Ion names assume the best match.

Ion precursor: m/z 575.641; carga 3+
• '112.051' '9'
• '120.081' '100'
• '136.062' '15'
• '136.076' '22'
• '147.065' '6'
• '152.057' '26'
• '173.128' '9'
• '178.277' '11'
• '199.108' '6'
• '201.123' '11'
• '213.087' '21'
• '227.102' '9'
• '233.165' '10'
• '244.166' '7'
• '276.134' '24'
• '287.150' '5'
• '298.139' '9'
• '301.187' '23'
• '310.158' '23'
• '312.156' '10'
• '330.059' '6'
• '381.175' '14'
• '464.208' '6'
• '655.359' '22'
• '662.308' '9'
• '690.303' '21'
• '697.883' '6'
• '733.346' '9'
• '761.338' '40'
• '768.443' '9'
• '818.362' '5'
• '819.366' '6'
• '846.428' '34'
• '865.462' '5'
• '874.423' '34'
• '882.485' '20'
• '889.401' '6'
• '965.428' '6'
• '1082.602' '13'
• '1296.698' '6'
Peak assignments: 301.187: y3 | 655.359: y4 | 882.485: y6 | 1082.602: y8 | 201.123: b2 | 173.128: a2 | 768.443: y5 | 244.166: y2 | 1296.698: y10 | 865.462: y6-NH3
Proposed peptide: ISMPDVSLNLK[+226.0776]GPK
Posterior probability: 0.90
Lower-ranked matches: none found
Mods: biotinylation on K11; Monoisotopic mass: 1723.9001 Da; Intensity explained: 20%; Protein match: AHNAK nucleoprotein (Ahnak, E9Q616); Organism: Mus musculus; Measured neutral mass: 1723.901 Da; Order not shown by the fragments: I1-S2, M3-P4, D5-V6, S7-L8, P13-K14

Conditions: Sample species: Mus musculus. Digestion enzyme: trypsin. Acquisition: HCD on LTQ Orbitrap.